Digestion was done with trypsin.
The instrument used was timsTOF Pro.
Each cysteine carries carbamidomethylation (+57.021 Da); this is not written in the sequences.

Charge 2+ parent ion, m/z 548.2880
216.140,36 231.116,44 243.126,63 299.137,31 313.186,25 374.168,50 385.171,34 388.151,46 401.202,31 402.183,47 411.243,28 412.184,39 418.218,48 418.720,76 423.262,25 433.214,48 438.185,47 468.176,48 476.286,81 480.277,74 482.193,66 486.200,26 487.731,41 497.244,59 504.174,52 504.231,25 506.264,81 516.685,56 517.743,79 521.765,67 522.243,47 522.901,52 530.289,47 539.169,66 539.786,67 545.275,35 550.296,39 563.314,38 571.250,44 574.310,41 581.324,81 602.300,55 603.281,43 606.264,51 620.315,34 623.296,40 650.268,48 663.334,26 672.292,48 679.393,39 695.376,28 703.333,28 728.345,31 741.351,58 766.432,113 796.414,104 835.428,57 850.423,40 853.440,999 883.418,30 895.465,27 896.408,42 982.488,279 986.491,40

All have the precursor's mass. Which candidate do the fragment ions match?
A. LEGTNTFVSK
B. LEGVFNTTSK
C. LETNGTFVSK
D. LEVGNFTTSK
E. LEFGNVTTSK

Chosen: A (LEGTNTFVSK).

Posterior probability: 99%
Peak annotations: y_4 = 480.28, y_5 = 581.32, y_6 = 695.38, y_7 = 796.41, y_8 = 853.44, y_9 = 982.49, b_4 = 401.20, y_5-H2O = 563.31, y_8-H2O = 835.43, y_8-H2O 2+ = 418.22, b_5-H2O = 497.24, int. GTNT = 374.17